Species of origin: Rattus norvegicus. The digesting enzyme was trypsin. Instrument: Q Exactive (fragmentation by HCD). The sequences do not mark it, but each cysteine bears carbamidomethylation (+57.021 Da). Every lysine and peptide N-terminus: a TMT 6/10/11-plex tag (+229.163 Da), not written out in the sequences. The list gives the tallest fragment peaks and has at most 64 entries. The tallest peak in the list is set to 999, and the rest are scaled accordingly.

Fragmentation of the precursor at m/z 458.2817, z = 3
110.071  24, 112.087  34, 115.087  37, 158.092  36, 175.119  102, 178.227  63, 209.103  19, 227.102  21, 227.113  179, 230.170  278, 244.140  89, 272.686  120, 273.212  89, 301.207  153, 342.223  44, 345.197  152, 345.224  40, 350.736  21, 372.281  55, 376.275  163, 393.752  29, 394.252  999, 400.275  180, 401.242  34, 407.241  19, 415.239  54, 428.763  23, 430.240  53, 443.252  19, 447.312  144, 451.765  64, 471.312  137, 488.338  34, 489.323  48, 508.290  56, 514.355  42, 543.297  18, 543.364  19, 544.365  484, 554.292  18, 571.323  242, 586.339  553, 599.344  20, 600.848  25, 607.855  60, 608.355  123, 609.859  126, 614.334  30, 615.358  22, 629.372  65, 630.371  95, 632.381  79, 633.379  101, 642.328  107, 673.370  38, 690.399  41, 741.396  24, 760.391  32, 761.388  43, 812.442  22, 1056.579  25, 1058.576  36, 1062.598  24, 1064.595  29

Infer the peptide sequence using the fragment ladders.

The precursor, m/z 458.2817 with charge state 3+, has neutral mass 1371.823 Da.

Start at 19.018 (water plus a proton) and follow the y series from the C-terminus:
y1 376.275: +357.257 = K(+229.16)
y2 447.312: +71.037 = A
y3 544.365: +97.053 = P
MH+ - last y ion: 828.47 = an unassigned stretch

b ions in order from the N-terminus, measured from a proton (1.007):
b1 301.207: +300.200 = A with the terminal +229.16
b2 400.275: +99.068 = V
b3 471.312: +71.037 = A
b4 586.339: +115.027 = possibly D
b5 673.370: +87.031 = S

Given the precursor mass, the b ion at 673.370 and the y ion at 544.365 break bonds that are 156.10 apart: R

Reading, N- to C-terminus: AVA<115.027>SRPAK (unresolved stretches are given as masses).

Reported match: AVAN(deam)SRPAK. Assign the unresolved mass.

- N(deam): calculated 115.027, observed 115.027
Whole peptide: calculated 1371.824 Da, measured 1371.823.

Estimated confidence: near certain
Ions assigned: 112.087 imm(R-NH3), 230.170 whole tag, 244.140 internal SR, 272.686 y3 2+, 273.212 a1, 301.207 b1, 342.223 y4-NH3 2+, 350.736 y4 2+, 372.281 a2, 376.275 y1, 394.252 y5 2+, 400.275 b2, 415.239 b6 2+, 443.252 y6-NH3 2+, 447.312 y2, 451.765 y6 2+, 471.312 b3, 544.365 y3, 586.339 b4, 673.370 b5, 812.442 b6-NH3